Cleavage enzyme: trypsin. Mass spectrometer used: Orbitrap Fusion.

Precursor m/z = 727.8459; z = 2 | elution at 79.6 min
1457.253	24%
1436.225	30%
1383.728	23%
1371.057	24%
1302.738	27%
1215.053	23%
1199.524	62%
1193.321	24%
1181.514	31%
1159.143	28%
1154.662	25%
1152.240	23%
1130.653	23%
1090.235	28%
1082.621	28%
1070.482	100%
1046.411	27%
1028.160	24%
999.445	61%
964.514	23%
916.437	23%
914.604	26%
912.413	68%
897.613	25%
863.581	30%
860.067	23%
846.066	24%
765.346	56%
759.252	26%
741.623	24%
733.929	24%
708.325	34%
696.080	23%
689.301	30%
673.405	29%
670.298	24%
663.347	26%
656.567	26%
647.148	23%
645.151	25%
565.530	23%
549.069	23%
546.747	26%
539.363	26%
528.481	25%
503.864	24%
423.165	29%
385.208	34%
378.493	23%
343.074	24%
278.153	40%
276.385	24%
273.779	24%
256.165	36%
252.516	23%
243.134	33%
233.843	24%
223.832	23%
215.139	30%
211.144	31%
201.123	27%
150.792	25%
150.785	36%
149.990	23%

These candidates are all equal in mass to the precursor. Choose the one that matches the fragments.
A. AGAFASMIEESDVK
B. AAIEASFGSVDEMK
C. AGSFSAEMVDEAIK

The answer is B.

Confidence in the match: near certain
Annotation: y2 = 278.153, y6 = 708.325, y7 = 765.346, y8 = 912.413, y9 = 999.445, y10 = 1070.482, y11 = 1199.524, b3 = 256.165, b4 = 385.208, y11-H2O = 1181.514